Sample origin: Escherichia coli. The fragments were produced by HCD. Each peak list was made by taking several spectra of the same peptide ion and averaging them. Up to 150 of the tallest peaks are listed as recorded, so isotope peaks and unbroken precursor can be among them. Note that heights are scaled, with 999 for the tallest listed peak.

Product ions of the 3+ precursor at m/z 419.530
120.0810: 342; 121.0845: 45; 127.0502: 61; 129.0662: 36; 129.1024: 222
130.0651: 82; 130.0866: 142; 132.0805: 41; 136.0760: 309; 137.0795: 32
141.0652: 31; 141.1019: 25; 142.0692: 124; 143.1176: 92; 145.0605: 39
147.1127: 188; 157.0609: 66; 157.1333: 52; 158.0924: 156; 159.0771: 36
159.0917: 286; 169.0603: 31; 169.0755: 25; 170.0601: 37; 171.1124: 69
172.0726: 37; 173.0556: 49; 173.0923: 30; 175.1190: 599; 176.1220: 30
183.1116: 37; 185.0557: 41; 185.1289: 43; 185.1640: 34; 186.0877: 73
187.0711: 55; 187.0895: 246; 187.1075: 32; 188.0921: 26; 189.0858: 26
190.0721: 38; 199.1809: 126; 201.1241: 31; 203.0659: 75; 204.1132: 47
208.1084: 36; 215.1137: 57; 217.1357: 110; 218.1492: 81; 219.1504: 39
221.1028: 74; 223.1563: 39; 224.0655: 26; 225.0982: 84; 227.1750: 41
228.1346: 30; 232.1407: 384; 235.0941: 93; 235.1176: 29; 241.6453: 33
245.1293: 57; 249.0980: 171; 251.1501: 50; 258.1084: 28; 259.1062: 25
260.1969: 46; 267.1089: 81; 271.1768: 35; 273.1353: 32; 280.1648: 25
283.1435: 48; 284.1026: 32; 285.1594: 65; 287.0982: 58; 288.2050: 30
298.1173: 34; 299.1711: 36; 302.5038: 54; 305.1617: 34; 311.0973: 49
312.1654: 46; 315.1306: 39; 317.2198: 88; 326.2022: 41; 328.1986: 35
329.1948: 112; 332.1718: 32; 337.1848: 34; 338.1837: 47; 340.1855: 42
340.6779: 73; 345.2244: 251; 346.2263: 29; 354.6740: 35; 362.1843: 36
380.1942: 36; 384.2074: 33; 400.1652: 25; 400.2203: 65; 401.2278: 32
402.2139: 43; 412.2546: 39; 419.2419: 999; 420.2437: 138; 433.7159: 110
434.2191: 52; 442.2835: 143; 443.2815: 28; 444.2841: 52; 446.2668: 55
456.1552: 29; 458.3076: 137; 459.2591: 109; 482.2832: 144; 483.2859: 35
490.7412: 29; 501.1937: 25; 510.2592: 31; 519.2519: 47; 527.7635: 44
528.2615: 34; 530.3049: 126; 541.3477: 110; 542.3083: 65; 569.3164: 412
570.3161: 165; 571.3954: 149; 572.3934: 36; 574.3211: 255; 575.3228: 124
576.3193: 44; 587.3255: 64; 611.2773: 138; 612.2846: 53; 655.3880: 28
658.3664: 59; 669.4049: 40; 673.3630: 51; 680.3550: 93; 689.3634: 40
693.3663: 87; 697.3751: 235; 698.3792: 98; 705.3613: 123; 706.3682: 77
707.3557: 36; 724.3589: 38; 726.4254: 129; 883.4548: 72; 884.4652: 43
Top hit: SN[+0.9840]GNWQSHIGR
ID confidence: 0.98
Runners-up: none close
Calculated monoisotopic mass: 1255.5694 Da | Species: Escherichia coli | Stretches of unproven order: S1-N2, G3-N4
Marked peaks: y1-NH3 at 158.0924, imm(W) at 159.0917, y1 at 175.1190, y1 M+1 at 176.1220, b2-H2O at 185.0557, b2 at 203.0659, y2-NH3 at 215.1137, y2 at 232.1407, y4++ at 241.6453, y5++ at 285.1594, internal N[+0.9840]GN at 287.0982, y3-NH3 at 328.1986, internal SHI at 338.1837, y6-H2O++ at 340.1855, y6-NH3++ at 340.6779, y3 at 345.2244, y3 M+1 at 346.2263, y7-NH3++ at 433.7159, y7-NH3++ M+1 at 434.2191, y4 at 482.2832, y4 M+1 at 483.2859, y8-NH3++ at 490.7412, y9-NH3++ at 519.2519, y9++ at 527.7635, y9++ M+1 at 528.2615, y5 at 569.3164, y5 M+1 at 570.3161, y6 at 697.3751, y6 M+1 at 698.3792, y7 at 883.4548, y7 M+1 at 884.4652